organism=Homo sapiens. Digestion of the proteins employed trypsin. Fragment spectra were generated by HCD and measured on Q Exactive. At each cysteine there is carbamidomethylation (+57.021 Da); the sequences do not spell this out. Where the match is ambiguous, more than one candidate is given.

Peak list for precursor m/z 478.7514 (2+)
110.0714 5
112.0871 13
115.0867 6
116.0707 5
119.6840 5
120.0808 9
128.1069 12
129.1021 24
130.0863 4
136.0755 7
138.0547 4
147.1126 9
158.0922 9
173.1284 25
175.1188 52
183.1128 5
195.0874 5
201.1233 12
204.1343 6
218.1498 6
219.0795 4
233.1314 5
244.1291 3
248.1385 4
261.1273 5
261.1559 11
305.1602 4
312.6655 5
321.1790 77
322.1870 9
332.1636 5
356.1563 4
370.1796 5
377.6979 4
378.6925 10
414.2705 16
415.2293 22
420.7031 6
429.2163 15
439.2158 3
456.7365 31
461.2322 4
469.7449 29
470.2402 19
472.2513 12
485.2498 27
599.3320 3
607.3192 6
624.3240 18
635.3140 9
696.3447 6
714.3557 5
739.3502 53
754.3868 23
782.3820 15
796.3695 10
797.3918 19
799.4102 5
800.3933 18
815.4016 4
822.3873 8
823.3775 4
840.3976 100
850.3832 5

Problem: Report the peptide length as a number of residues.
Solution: A total of 7 residues.

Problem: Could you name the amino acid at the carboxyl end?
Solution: Arginine, written R.

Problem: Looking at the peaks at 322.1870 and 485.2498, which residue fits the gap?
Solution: Subtraction gives 163.0628, which matches the residue mass of tyrosine (Y) (163.0633).

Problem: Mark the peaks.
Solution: 175.1188: y1 | 322.1870: y2 | 485.2498: y3 | 321.1790: y4^2 | 378.6925: y5^2 | 429.2163: y6^2 | 201.1233: b2 | 472.2513: b4 | 635.3140: b5 | 782.3820: b6 | 158.0922: y1-NH3 | 305.1602: y2-NH3 | 624.3240: y4-NH3 | 312.6655: y4-NH3^2 | 739.3502: y5-NH3 | 370.1796: y5-NH3^2 | 840.3976: y6-NH3 | 420.7031: y6-NH3^2 | 183.1128: b2-H2O | 173.1284: a2 | 607.3192: a5 | 754.3868: a6 | 469.7449: parent-H2O^2 | 470.2402: parent-NH3^2 | 112.0871: immonium R-NH3 | 120.0808: immonium F | 136.0755: immonium Y

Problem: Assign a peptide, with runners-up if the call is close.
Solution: VTDRYFR
Posterior probability: 99%
Lower-ranked matches: none found

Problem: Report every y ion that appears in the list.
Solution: y1, y2, y3, y4, y5 and y6.

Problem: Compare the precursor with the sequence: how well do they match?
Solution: The calculated value is m/z 478.7511, and the resulting error is +0.7 ppm.